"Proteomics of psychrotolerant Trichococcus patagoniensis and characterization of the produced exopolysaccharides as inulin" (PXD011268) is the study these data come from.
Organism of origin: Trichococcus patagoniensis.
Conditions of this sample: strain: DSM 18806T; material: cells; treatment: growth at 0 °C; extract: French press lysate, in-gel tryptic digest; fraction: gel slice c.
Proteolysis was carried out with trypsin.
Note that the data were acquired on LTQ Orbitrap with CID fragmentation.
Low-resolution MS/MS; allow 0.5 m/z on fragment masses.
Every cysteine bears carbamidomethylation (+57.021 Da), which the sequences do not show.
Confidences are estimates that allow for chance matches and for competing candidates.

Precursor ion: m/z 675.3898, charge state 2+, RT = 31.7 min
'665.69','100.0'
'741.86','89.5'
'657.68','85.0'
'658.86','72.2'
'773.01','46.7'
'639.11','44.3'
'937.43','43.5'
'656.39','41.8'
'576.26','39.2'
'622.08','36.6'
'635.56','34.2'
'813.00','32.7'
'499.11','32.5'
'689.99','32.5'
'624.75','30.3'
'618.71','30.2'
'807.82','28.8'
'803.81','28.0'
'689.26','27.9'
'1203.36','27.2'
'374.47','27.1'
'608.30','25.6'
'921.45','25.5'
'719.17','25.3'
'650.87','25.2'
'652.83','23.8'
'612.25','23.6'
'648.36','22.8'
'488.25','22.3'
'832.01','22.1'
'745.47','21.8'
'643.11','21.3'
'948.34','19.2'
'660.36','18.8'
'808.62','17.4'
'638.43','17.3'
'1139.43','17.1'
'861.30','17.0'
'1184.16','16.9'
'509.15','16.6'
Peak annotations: 608.30 -> y5 | 921.45 -> y8 +IEA | 618.71 -> y11^2 +SDL | 1203.36 -> b11
Candidate: LSDLIEAAKYVK
Confidence: very likely
Mods: none; Elemental formula: C62H104N14O19; Theoretical neutral mass: 1348.7602 Da; Precursor mass error: +3.6 ppm; Bonds covered: 4 of 11; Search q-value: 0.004; Protein: 3-isopropylmalate dehydratase large subunit (leuC, A0A2T5IAZ2); Order not fixed by the main ion series: S2-L4, I5-A7, A8-V11